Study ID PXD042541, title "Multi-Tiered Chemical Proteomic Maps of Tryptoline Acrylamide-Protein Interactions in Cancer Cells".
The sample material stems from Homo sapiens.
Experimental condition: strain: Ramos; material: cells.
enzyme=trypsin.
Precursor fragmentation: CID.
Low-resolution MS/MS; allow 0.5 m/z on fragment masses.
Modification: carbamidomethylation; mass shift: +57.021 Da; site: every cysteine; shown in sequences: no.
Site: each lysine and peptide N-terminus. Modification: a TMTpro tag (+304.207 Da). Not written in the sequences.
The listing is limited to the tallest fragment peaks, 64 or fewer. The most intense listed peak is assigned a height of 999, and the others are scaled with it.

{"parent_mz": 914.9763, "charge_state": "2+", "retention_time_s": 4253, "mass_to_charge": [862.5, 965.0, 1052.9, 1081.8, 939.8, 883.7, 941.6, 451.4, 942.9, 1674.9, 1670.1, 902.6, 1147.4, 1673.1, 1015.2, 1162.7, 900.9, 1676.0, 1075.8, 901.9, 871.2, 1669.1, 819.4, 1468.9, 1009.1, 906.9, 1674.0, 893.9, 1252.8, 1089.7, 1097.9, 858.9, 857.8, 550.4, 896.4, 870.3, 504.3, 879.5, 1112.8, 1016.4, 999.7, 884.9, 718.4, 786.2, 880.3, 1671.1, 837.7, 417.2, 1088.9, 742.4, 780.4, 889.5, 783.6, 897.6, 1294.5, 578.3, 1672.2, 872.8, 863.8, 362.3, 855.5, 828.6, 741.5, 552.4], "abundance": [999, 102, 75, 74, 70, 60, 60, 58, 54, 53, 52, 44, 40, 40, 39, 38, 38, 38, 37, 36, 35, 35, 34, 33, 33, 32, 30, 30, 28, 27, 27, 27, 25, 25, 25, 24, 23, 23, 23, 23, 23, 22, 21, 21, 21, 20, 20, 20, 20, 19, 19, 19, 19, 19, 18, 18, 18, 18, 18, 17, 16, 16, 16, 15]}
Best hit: GPCVLQEYQQFR
Match confidence: good, 90%
Competing matches: none
Elemental formula: C75[13C]7H126N20[15N]2O23S
Calculated monoisotopic mass: 1827.9262 Da
Precursor error: +6.4 ppm
Explained intensity: 5%
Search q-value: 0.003
Source protein: Endonuclease 8-like 1 (NEIL1, Q96FI4)
Taxon: Homo sapiens
Residues whose order the peaks leave open: P2-V4, L5-Q6, E7-Y8, Q9-R12
Fragment assignments:
941.6,b6-H2O
870.3,y6
718.4,b4
578.3,y4
362.3,b1